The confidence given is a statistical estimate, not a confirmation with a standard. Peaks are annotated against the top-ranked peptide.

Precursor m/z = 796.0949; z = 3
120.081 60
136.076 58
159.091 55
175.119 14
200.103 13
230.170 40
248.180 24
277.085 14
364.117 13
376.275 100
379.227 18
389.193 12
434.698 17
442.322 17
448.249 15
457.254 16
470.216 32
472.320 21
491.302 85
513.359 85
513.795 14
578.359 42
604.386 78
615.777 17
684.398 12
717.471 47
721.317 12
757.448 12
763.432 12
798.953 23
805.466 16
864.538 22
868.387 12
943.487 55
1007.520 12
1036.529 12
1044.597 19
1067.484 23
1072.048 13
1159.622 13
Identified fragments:
immonium F	120.081
tag ion	230.170
internal M(+15.99)E	277.085
internal SM(+15.99)E	364.117
y1	376.275
b2	442.322
y2	491.302
b3	513.359
y3	604.386
y4	717.471
b5	757.448
y5	864.538
b8	1044.597
b9	1159.622
What it could be:
1) (+229.16)-VLAPM(+15.99)SSIDSM(+15.99)EFLLDK(+229.16)	0.99
Modifications: a TMT 6/10/11-plex tag on the N-terminus, oxidation on M5, oxidation on M11 and a TMT 6/10/11-plex tag on K17 | Precursor mass error: +2.2 ppm | Cleavages seen: 10 of 16 | Protein: Transcription termination factor Rho (rho, A0A6P1ZIF2) | Protein positions: 400-416 | Taxon: Oceanidesulfovibrio marinus

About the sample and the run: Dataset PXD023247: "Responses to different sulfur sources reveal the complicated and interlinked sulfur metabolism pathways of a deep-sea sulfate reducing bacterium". The sample originates from Oceanidesulfovibrio marinus. The sample: run type: fraction series; strain: CS1; material: cells. The enzyme used for digestion was trypsin. MS2 spectra: HCD, acquired on Q Exactive Plus.